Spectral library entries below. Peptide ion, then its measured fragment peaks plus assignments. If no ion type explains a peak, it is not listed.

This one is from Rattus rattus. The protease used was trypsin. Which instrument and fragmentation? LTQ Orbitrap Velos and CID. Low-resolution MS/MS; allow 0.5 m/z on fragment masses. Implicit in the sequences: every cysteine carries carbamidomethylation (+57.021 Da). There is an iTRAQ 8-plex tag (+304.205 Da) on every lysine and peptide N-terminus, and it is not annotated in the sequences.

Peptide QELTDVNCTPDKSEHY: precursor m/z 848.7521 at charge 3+
301.23 14 y2-H2O
319.13 22 y2
433.41 28 b1
484.25 31 y5++
535.23 15 y4
590.48 52 y12+++ or y7++
632.93 12 b8++
675.38 41 b3
676.44 12 b3 13C
721.01 15 y9++
776.56 19 b4
777.99 27 y10++
788.72 49 b15+++
818.63 19 y11-H2O++
891.56 92 b5
892.55 47 b5 13C
967.62 27 y5
990.62 47 b6
991.72 27 b6 13C
1005.84 22 b12++
1049.40 16 b13++
1056.78 17 y15++
1104.74 55 b7
1105.62 36 b7 13C
1113.82 60 b14++
1179.64 100 y7
1180.66 46 y7 13C
1264.65 17 b8
1280.71 19 y8
1365.60 21 b9
1366.76 12 b9 13C
1577.76 25 b11
1578.77 22 b11 13C
Assignment confidence: 99%

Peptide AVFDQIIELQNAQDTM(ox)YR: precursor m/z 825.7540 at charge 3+
338.28 22 y2
376.36 9 b1
475.48 22 b2
485.26 19 y3
490.00 32 b6++
586.31 35 y4
611.09 48 b8++
622.51 11 b3
667.52 17 b9++
683.42 17 y5-H2O
701.37 58 y5
702.35 14 y5 13C
737.50 7 b4
788.73 40 b11++
829.47 12 y6
865.60 52 b5
866.62 13 b5 13C
882.49 14 y7-H2O
883.60 9 y7-H2O 13C
900.51 56 y7
901.53 23 y7 13C
945.87 8 b14++
978.66 100 b6
979.67 29 b6 13C
996.36 48 b15++
1014.51 67 y8
1015.60 24 y8 13C
1060.80 26 b16-H2O++
1069.69 22 b16++
1091.75 74 b7
1092.71 20 b7 13C
1142.57 34 y9
1143.70 11 y9 13C
1151.39 17 b17++
1220.74 64 b8
1221.74 26 b8 13C
1255.60 10 y10
1333.79 29 b9
1334.83 14 b9 13C
1367.67 6 y11-NH3
1384.72 6 y11
1461.79 19 b10
1462.88 7 b10 13C
Assignment confidence: 99%

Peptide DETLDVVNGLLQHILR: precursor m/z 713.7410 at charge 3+
288.28 12 y2
401.40 13 y3
420.29 18 b1
489.26 7 b6++
532.52 13 y9++
538.35 71 y4
539.38 27 y4 13C
549.28 14 b2
615.58 7 b9-H2O++
624.49 87 b9++
649.47 12 y5-NH3
650.39 25 b3
666.47 73 y5
667.43 27 y5 13C
745.52 22 y13++ or b4-H2O
763.52 13 b4
779.61 100 y6
780.64 39 y6 13C
860.70 11 y15++
870.26 14 b13++
878.53 100 b5
879.52 34 b5 13C
892.67 18 y7
893.59 8 y7 13C
917.84 36 b14-H2O++
926.71 15 b14++
949.65 45 y8
950.68 27 y8 13C
959.47 8 b6-H2O
977.58 77 b6
978.64 24 b6 13C
983.43 17 b15++
1063.67 64 y9
1064.67 33 y9 13C
1076.62 28 b7
1077.60 15 b7 13C
1162.80 11 y10
1163.72 8 y10 13C
1190.66 8 b8
1247.70 17 b9
1248.65 7 b9 13C
1360.75 8 b10
Assignment confidence: 99%